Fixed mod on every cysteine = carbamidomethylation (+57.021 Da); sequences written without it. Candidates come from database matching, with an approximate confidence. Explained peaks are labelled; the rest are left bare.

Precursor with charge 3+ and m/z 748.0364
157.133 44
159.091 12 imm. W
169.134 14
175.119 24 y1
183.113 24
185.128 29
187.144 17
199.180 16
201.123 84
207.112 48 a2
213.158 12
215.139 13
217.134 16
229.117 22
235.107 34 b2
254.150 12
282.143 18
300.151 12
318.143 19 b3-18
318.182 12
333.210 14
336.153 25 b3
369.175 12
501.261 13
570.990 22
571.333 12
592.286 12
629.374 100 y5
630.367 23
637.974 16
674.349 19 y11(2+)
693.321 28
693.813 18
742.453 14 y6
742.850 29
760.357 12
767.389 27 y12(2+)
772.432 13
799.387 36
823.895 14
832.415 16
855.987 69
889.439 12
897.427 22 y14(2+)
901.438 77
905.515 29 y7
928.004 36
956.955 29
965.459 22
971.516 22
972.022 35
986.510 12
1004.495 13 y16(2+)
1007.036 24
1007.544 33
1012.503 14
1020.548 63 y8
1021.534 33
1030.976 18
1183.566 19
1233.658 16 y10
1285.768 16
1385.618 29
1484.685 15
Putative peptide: YATLMEWNNVDYLPQTKR, almost certain, 99%
Elemental formula: C101H152N26O30S
Monoisotopic mass: 2241.0888 Da
Precursor error: -0.7 ppm
Bonds covered: 11 of 17
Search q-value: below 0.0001
Source protein: Amidohydrolase (BATR1942_02220, A0ABN3Z6H7)
Species: Bacillus atrophaeus
Precursor neutral mass: 2241.087 Da

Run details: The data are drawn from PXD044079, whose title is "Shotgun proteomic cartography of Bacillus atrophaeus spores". Organism of origin: Bacillus atrophaeus ATCC 9372. Digestion enzyme: trypsin. Measurements were performed with Q Exactive HF as the instrument.